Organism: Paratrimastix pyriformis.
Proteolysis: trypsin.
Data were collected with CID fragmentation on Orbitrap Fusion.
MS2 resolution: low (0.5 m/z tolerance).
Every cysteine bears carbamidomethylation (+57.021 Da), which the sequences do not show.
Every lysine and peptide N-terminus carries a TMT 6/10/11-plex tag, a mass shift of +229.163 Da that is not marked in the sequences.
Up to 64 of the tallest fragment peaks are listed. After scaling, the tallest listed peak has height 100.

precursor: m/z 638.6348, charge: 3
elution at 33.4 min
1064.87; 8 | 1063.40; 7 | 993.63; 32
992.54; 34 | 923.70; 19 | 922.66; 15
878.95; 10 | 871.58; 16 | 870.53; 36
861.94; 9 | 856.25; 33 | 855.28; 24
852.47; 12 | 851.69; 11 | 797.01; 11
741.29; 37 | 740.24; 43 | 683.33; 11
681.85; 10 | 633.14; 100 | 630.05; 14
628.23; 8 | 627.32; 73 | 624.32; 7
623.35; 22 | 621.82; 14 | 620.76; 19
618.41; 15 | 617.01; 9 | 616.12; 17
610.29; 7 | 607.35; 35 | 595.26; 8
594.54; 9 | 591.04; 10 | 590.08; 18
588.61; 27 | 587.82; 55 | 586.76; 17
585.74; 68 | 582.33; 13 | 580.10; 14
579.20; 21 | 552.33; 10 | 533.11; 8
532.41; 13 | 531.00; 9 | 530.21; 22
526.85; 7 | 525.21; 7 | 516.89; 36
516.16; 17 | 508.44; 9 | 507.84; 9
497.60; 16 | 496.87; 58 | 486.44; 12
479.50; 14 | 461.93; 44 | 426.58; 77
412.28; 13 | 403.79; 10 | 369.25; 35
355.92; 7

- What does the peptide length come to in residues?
  The peptide is 14 residues long.

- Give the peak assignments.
  y4 552.33, y5 683.33, y6 740.24, y7 855.28, y8 992.54, y8++ 496.87, y9 1063.40, y9++ 532.41, b2 486.44, b3 623.35, b4++ 369.25, b5++ 426.58, b6++ 461.93, b7++ 530.21, b8++ 587.82, b9++ 616.12, b10++ 681.85, b13++ 870.53, b12-H2O++ 797.01, a3 595.26, b3 13C 624.32

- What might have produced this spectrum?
  QQHNNAHDGMTFER (99%)

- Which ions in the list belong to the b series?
  b2, b3, b4, b5, b6, b7, b8, b9, b10 and b13.

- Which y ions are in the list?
  y4, y5, y6, y7, y8 and y9.